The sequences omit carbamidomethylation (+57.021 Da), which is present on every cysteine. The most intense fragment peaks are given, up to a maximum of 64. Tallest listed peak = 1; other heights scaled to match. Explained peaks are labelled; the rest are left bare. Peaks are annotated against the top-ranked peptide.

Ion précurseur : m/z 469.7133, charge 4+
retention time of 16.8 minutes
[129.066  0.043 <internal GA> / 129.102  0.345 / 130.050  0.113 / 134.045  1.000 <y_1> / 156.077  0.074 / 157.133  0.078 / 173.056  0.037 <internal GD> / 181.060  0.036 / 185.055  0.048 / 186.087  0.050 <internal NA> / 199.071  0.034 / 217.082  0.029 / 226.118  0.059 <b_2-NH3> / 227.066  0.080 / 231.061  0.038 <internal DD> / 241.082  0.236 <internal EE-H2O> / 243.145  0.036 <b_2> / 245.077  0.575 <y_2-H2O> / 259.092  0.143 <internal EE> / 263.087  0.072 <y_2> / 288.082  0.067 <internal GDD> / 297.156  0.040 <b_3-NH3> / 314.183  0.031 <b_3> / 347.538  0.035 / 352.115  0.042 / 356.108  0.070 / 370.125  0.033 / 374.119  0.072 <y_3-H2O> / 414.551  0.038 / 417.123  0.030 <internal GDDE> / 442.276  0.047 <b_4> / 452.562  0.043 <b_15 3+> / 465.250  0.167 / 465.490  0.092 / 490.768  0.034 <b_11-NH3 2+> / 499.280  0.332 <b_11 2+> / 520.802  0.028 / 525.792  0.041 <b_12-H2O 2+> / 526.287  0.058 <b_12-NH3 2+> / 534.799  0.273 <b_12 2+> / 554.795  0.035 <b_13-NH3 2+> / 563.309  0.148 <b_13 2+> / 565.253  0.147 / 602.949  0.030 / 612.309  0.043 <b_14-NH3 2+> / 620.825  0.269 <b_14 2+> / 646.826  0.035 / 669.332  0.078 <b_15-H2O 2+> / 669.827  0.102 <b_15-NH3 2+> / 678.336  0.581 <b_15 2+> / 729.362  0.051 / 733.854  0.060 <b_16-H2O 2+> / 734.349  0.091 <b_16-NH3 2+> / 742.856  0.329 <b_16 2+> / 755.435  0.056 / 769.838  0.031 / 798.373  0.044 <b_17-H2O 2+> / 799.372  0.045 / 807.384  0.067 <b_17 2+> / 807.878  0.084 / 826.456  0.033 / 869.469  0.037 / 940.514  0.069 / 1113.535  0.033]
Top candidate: KNAKKGQGGAGAGDDEEED, 99%
Mods: none; Error: -0.1 ppm; Matched intensity: 72%; Backbone bonds with an ion: 11 of 18; Taxon: Homo sapiens; Termini: one end was not made by the enzyme; Residues whose order the peaks leave open: K1-N2, K5-G11

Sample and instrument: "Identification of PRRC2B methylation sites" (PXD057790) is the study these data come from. Biological source: Homo sapiens. Sample conditions: strain: HEK 293T; extract: chymotrypsin digest. Peptides were produced with chymotrypsin as the protease. Peptides were fragmented with HCD and the spectra were recorded on Q Exactive.